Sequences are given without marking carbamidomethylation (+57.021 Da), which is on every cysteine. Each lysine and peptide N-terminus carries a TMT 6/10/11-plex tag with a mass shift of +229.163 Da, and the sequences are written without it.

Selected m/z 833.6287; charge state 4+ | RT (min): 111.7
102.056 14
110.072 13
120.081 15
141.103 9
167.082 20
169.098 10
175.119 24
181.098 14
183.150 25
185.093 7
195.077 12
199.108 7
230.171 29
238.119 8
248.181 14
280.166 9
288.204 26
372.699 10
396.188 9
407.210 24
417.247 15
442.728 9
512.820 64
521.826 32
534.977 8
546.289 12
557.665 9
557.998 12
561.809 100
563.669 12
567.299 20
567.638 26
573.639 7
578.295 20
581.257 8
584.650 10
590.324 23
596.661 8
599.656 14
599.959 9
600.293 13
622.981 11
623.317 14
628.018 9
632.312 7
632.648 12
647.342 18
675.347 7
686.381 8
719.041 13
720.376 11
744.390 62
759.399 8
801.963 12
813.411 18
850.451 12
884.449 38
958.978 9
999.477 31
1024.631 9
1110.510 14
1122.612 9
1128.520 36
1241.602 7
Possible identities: {"ERS[+79.9663]KT[+79.9663]PPSNLS[+79.9663]PIEDAS[+79.9663]PTEELR": 0.75, "ERSKT[+79.9663]PPS[+79.9663]NLS[+79.9663]PIEDAS[+79.9663]PTEELR": 0.15, "ERS[+79.9663]KTPPS[+79.9663]NLS[+79.9663]PIEDAS[+79.9663]PTEELR": 0.05}
Same sequence; the site is what is uncertain.
Protein match: Protein bassoon (Bsn, O88737)
Position in protein: 1098-1120
Organism: Mus musculus
Matched peaks (top candidate): immonium E 102.056, int PS-H2O 167.082, y1 175.119, int PT-H2O 181.098, int PS 185.093, int PT 199.108, intact tag 230.171, y2 288.204, y6++ 372.699, int PPSN 396.188, y7-H3PO4++ 407.210, y3 417.247, y8-H3PO4++ 442.728, y4 546.289, b5-H3PO4++ 561.809, y5 647.342, y6 744.390, b9-H3PO4++ 759.399, y7-H3PO4 813.411, y8-H3PO4 884.449, y9-H3PO4 999.477, b5-H3PO4 1122.612, y10-H3PO4 1128.520, y11-H3PO4 1241.602

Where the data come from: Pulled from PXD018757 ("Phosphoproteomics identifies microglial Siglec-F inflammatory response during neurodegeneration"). The sample was sourced from Mus musculus. Digestion enzyme: trypsin. The fragmentation method was HCD.